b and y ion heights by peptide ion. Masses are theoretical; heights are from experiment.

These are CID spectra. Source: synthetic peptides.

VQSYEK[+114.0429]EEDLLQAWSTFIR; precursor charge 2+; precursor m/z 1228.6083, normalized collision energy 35
435.271 (11.0) y(3),
536.319 (18.0) y(4),
561.309 (2.0) y(9)^2+,
607.272 (4.0) b(5),
623.351 (85.0) y(5),
675.364 (2.0) y(11)^2+,
809.430 (91.0) y(6),
824.397 (3.0) b(13)^2+,
849.410 (15.0) b(6),
880.468 (100.0) y(7),
917.436 (2.0) b(14)^2+,
925.476 (3.0) y(14)^2+,
960.952 (3.0) b(15)^2+,
978.453 (16.0) b(7),
1008.526 (96.0) y(8),
1011.476 (3.0) b(16)^2+,
1071.529 (3.0) y(16)^2+,
1085.010 (3.0) b(17)^2+,
1107.495 (19.0) b(8),
1121.610 (52.0) y(9),
1234.694 (20.0) y(10),
1335.606 (23.0) b(10),
1349.721 (28.0) y(11),
1448.690 (34.0) b(11),
1478.764 (22.0) y(12),
1576.749 (24.0) b(12),
1607.806 (25.0) y(13),
1647.786 (21.0) b(13),
1833.865 (17.0) b(14),
1849.944 (6.0) y(14),
1920.897 (3.0) b(15),
1978.987 (3.0) y(15)

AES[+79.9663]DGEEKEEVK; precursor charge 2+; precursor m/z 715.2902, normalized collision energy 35
201.087 (2.0) b(2),
246.181 (28.0) y(2),
368.085 (11.0) b(3),
375.224 (25.0) y(3),
445.727 (1.0) y(7)^2+,
463.661 (2.0) b(8)^2+,
474.238 (21.0) y(8)^2+,
483.112 (20.0) b(4),
504.266 (40.0) y(4),
528.182 (3.0) b(9)^2+,
531.751 (31.0) y(9)^2+,
540.134 (1.0) b(5),
592.703 (5.0) b(10)^2+,
615.250 (76.0) y(10)^2+,
632.361 (35.0) y(5),
642.237 (18.0) b(11)^2+,
669.176 (18.0) b(6),
679.772 (21.0) y(11)^2+,
761.404 (26.0) y(6),
798.219 (11.0) b(7),
890.447 (7.0) y(7),
926.314 (7.0) b(8),
947.468 (100.0) y(8),
1055.356 (6.0) b(9),
1062.495 (51.0) y(9),
1184.399 (26.0) b(10),
1229.493 (10.0) y(10),
1283.468 (49.0) b(11)

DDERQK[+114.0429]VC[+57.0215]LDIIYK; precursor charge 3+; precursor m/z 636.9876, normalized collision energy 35
231.061 (5.0) b(2),
310.176 (11.0) y(2),
360.104 (2.0) b(3),
423.260 (7.0) y(3),
443.704 (22.0) b(6)^2+,
462.747 (16.0) y(7)^2+,
493.239 (40.0) b(7)^2+,
512.281 (7.0) y(8)^2+,
516.205 (13.0) b(4),
536.344 (13.0) y(4),
573.254 (17.0) b(8)^2+,
629.796 (1.0) b(9)^2+,
644.263 (12.0) b(5),
651.371 (21.0) y(5),
687.309 (12.0) b(10)^2+,
697.379 (2.0) y(10)^2+,
743.851 (8.0) b(11)^2+,
764.455 (35.0) y(6),
775.430 (13.0) y(11)^2+,
800.393 (12.0) b(12)^2+,
839.951 (12.0) y(12)^2+,
881.925 (6.0) b(13)^2+,
886.401 (10.0) b(6),
897.464 (11.0) y(13)^2+,
924.486 (100.0) y(7),
985.470 (10.0) b(7),
1023.554 (22.0) y(8)

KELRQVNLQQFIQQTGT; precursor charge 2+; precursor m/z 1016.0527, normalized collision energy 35
371.229 (6.0) b(3),
406.193 (6.0) y(4),
527.330 (8.0) b(4),
534.252 (11.0) y(5),
555.325 (2.0) b(9)^2+,
619.354 (4.0) b(10)^2+,
647.336 (6.0) y(6),
655.389 (11.0) b(5),
692.888 (7.0) b(11)^2+,
749.430 (18.0) b(12)^2+,
754.457 (30.0) b(6),
794.404 (8.0) y(7),
813.460 (28.0) b(13)^2+,
830.942 (2.0) y(14)^2+,
868.500 (50.0) b(7),
877.489 (74.0) b(14)^2+,
887.484 (11.0) y(15)^2+,
922.463 (13.0) y(8),
928.013 (53.0) b(15)^2+,
952.005 (11.0) y(16)^2+,
956.524 (50.0) b(16)^2+,
981.584 (63.0) b(8),
1050.521 (13.0) y(9),
1109.643 (61.0) b(9),
1163.605 (5.0) y(10),
1237.701 (48.0) b(10),
1277.648 (10.0) y(11),
1376.717 (2.0) y(12),
1384.770 (40.0) b(11),
1497.854 (100.0) b(12),
1625.912 (34.0) b(13),
1660.877 (3.0) y(14),
1753.971 (2.0) b(14),
1773.961 (5.0) y(15)

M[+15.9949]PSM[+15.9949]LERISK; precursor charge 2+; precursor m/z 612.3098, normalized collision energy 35
234.145 (18.0) y(2),
245.095 (16.0) b(2),
332.127 (6.0) b(3),
347.229 (10.0) y(3),
439.199 (18.0) b(7)^2+,
446.750 (8.0) y(7)^2+,
479.163 (4.0) b(4),
490.266 (100.0) y(8)^2+,
495.741 (22.0) b(8)^2+,
503.330 (56.0) y(4),
538.792 (14.0) y(9)^2+,
539.257 (72.0) b(9)^2+,
592.247 (12.0) b(5),
632.373 (18.0) y(5),
721.290 (24.0) b(6),
745.457 (24.0) y(6),
877.391 (14.0) b(7),
892.492 (26.0) y(7),
979.524 (22.0) y(8),
990.475 (34.0) b(8),
1076.577 (8.0) y(9),
1077.507 (38.0) b(9)

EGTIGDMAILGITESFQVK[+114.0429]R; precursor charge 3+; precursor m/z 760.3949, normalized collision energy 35
288.119 (1.0) b(3),
401.203 (2.0) b(4),
417.257 (3.0) y(2),
439.746 (4.0) y(6)^2+,
458.225 (2.0) b(5),
504.267 (1.0) y(7)^2+,
516.325 (4.0) y(3),
554.791 (10.0) y(8)^2+,
573.251 (2.0) b(6),
611.333 (3.0) y(9)^2+,
639.844 (17.0) y(10)^2+,
644.384 (4.0) y(4),
696.386 (14.0) y(11)^2+,
704.292 (5.0) b(7),
752.928 (3.0) y(12)^2+,
775.329 (3.0) b(8),
788.446 (14.0) y(13)^2+,
791.452 (3.0) y(5),
853.967 (26.0) y(14)^2+,
878.484 (4.0) y(6),
888.413 (3.0) b(9),
911.480 (23.0) y(15)^2+,
939.991 (100.0) y(16)^2+,
996.533 (11.0) y(17)^2+,
1001.497 (3.0) b(10),
1007.527 (3.0) y(7),
1047.057 (4.0) y(18)^2+,
1053.033 (2.0) b(19)^2+,
1075.567 (2.0) y(19)^2+,
1108.575 (4.0) y(8),
1278.680 (1.0) y(10)

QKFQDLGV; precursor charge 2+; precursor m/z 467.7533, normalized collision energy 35
175.108 (100.0) y(2),
288.192 (33.3) y(3),
380.703 (22.2) b(6)^2+,
403.219 (77.8) y(4),
404.229 (22.2) b(3),
409.214 (66.7) b(7)^2+,
531.277 (11.1) y(5),
532.288 (33.3) b(4),
647.315 (22.2) b(5),
678.346 (100.0) y(6),
760.399 (77.8) b(6),
817.420 (22.2) b(7)

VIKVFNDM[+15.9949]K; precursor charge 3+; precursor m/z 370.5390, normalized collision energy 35
213.160 (13.0) b(2),
294.148 (22.0) y(2),
335.647 (1.0) y(5)^2+,
351.221 (2.0) b(6)^2+,
409.175 (23.0) y(3),
440.323 (8.0) b(4),
449.229 (94.0) y(7)^2+,
505.771 (100.0) y(8)^2+,
523.218 (3.0) y(4),
587.392 (1.0) b(5),
670.286 (2.0) y(5),
769.355 (4.0) y(6)

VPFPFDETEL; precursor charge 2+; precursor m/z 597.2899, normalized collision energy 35
197.128 (5.3) b(2),
261.145 (7.9) y(2),
344.197 (9.2) b(3),
362.192 (5.3) y(3),
441.250 (5.3) b(4),
491.235 (2.6) y(4),
588.318 (100.0) b(5),
606.262 (2.6) y(5),
703.345 (2.6) b(6),
753.330 (3.9) y(6),
832.388 (10.5) b(7),
850.383 (7.9) y(7),
933.435 (17.1) b(8),
1062.478 (100.0) b(9)

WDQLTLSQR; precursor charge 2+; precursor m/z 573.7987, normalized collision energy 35
175.119 (5.0) y(1),
302.114 (18.0) b(2),
303.178 (17.0) y(2),
390.210 (78.0) y(3),
423.246 (11.0) y(7)^2+,
430.172 (26.0) b(3),
480.759 (2.0) y(8)^2+,
503.294 (55.0) y(4),
543.256 (36.0) b(4),
604.341 (100.0) y(5),
644.304 (14.0) b(5),
717.425 (57.0) y(6),
757.388 (19.0) b(6),
844.420 (4.0) b(7),
845.484 (54.0) y(7),
960.511 (13.0) y(8),
972.479 (4.0) b(8)